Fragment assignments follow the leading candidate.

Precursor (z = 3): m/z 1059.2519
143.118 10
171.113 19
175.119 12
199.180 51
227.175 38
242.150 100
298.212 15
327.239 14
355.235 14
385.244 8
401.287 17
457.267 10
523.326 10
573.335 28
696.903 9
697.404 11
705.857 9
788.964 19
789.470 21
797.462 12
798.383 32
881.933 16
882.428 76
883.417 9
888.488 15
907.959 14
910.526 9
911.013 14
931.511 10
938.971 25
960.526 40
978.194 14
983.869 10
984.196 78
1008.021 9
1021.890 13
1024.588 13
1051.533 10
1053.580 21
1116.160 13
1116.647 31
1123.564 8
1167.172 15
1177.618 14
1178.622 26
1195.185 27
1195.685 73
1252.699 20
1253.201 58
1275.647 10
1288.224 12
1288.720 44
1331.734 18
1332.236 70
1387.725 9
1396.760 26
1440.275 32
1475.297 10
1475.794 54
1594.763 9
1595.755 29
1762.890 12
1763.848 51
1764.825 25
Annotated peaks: 175.12 -> y1 | 199.18 -> a2 | 227.18 -> b2 | 298.21 -> b3 | 385.24 -> b4 | 401.29 -> y3 | 573.34 -> y5 | 696.90 -> y12^2 | 697.40 -> y12^2 iso1 | 788.96 -> y14^2 | 789.47 -> y14^2 iso1 | 910.53 -> y16^2 | 983.87 -> y28^3 | 1053.58 -> precursor-17^3 | 1116.16 -> y20^2 | 1195.19 -> y22^2 | 1195.69 -> y22^2 iso1 | 1252.70 -> y23^2 | 1288.22 -> y24^2 | 1331.73 -> y25^2 | 1387.73 -> y26-17^2 | 1475.30 -> y28^2
Ranked matches:
#1 LIASESADGTIAQVKDALPLRPLQDGDLIR - 90%
PTMs: none
Theoretical neutral mass: 3174.7248 Da
Explained intensity: 29%
Cleavages seen: 14 of 29
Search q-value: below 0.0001
Taxon: Akkermansia muciniphila
Observed mass: 3174.734 Da
Likely interfering peptide: GIALPAPSNSSPSRITVDGFM/2 at m/z 1059.04, with 171.11 -> b2 | 242.15 -> b3 | 355.24 -> b4 | 523.33 -> b6 | 1594.76 -> y15

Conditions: The sample originates from Akkermansia muciniphila ATCC BAA-835. The sample: strain: MucT (ATCC BAA-835); material: cells; medium: basal medium; treatment: vehicle control; time: 21 h. Digestion: trypsin. The instrument was Orbitrap Exploris 480, and the fragmentation method was HCD.